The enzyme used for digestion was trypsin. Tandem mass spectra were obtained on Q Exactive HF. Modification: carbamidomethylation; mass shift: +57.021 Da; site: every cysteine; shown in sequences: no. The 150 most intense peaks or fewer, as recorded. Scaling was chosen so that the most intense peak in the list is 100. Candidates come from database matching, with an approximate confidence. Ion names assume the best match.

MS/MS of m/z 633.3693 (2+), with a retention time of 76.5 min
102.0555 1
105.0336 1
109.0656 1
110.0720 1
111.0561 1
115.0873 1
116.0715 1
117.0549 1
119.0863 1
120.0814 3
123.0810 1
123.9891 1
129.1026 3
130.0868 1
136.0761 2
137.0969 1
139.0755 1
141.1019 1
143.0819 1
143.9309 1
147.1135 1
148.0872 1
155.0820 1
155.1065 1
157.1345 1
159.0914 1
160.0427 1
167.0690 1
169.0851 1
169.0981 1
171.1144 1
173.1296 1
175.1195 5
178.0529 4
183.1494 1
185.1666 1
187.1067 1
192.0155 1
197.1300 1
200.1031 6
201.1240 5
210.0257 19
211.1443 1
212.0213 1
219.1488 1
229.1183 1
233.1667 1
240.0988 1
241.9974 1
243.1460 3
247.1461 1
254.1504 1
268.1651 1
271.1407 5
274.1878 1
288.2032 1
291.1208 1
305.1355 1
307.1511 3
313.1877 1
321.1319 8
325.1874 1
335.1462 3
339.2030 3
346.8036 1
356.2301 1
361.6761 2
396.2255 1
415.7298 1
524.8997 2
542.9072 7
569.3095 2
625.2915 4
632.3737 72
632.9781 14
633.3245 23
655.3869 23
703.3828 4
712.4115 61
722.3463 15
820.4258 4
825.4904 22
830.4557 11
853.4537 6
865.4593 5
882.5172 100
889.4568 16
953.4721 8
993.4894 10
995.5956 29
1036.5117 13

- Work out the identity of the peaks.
  175.1195 = y1, 655.3869 = y7, 712.4115 = y8, 825.4904 = y9, 882.5172 = y10, 995.5956 = y11, 143.0819 = b2, 200.1031 = b3, 271.1407 = b4, 115.0873 = a2, 243.1460 = a4, 155.0820 = GP internal, 171.1144 = LG internal, 197.1300 = PV internal, 254.1504 = GPV internal, 268.1651 = LGP internal, 313.1877 = AGAL internal, 325.1874 = GLGP internal, 339.2030 = PVAA internal

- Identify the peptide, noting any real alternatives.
  - AAGALGLGPVAAAAR | near certain

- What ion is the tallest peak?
  m/z 882.5172 corresponds to y10, i.e. the last 10 residues (GLGPVAAAAR), charge 1+.